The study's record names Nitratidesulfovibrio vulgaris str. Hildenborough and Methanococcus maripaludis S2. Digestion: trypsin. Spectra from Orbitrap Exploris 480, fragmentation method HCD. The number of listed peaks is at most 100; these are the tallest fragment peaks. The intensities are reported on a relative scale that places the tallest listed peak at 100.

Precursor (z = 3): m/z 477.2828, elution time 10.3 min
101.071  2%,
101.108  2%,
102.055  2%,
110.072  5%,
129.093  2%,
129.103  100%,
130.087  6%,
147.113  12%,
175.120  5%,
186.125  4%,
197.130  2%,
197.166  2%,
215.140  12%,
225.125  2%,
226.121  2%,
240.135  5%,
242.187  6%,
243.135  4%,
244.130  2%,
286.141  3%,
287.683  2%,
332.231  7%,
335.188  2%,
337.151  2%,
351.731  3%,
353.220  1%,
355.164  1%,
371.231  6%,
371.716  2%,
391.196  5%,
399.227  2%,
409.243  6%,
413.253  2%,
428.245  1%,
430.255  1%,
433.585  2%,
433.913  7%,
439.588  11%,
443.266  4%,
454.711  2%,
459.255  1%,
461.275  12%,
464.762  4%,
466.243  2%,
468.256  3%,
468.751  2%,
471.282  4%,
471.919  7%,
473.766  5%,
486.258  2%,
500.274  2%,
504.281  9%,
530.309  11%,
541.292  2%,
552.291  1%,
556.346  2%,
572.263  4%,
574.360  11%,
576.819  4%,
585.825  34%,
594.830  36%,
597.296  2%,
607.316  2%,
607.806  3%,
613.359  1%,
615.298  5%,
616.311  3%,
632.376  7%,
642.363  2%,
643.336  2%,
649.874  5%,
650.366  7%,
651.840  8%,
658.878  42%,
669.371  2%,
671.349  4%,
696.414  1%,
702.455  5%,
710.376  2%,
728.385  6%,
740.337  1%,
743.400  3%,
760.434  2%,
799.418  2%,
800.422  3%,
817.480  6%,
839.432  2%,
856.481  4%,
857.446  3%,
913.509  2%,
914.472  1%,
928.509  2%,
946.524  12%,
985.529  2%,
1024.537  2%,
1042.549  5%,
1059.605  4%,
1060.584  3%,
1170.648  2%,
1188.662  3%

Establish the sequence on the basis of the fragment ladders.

The precursor sits at m/z 477.2828 with charge 3+, so the neutral mass is 1428.827 Da.

Here is the y series, read from the C-terminus and starting from water plus a proton (19.018):
y1 147.113: +128.095 = K
y3 332.231: +185.118 = a mass that would fit G + K
y4 461.275: +129.044 = E
y5 574.360: +113.085 = L/I
y6 702.455: +128.095 = K
y7 817.480: +115.025 = D
y8 946.524: +129.044 = E
y9 1059.605: +113.081 = L/I
y10 1188.662: +129.057 = E
Last y ion to MH+: 241.17 = a mass that would fit K + L/I

b ions, from the N-terminus, starting at a proton (1.007):
b2 242.187: +241.180 = a mass that would fit K + L/I
b3 371.231: +129.044 = E
b5 613.359: +242.128 = a mass that would fit E + L/I, or K + N
b6 728.385: +115.026 = D
b7 856.481: +128.096 = K

These steps get as far as <gap 241.180>ELEDKLE<gap 185.118>K, leaving the gaps open. Any L could be I.

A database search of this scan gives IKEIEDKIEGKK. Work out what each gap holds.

241.180 = IK (calculated 241.179)
185.118 = GK (calculated 185.116)
Its calculated mass is 1428.819 Da, and the precursor gives 1428.827.

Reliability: confident
Peak assignments: 101.108 [Imm-K]; 102.055 [Imm-E]; 129.103 [y1-H2O+]; 130.087 [y1-NH3+]; 147.113 [y1+]; 186.125 [GK internal]; 215.140 [EI-CO internal]; 225.125 [EI-H2O internal]; 242.187 [b2+]; 243.135 [EI internal]; 244.130 [DK internal]; 287.683 [y5++]; 332.231 [y3+]; 351.731 [y6++]; 353.220 [b3-H2O+]; 371.231 [b3+]; 409.243 [y7++]; 439.588 [y11+++]; 443.266 [y4-H2O+]; 461.275 [y4+]; 464.762 [y8-H2O++]; 471.282 [prec-H2O+++]; 473.766 [y8++]; 486.258 [IEDK internal]; 500.274 [KEIE internal]; 530.309 [y9++]; 541.292 [b9-NH3++]; 556.346 [y5-H2O+]; 574.360 [y5+]; 585.825 [y10-H2O++]; 594.830 [y10++]; 613.359 [b5+]; 642.363 [b11++]; 649.874 [y11-H2O++]; 650.366 [y11-NH3++]; 658.878 [y11++]; 702.455 [y6+]; 710.376 [b6-H2O+]; 728.385 [b6+]; 817.480 [y7+]; 856.481 [b7+]; 928.509 [y8-H2O+]; 946.524 [y8+]; 1059.605 [y9+]; 1170.648 [y10-H2O+]; 1188.662 [y10+]
Another precursor seems to contribute: KAQEDVQKLTDR (3+, m/z 477.59): 175.120 [y1+]; 391.196 [y3+]; 504.281 [y4+]; 632.376 [y5+]; 760.434 [y6+]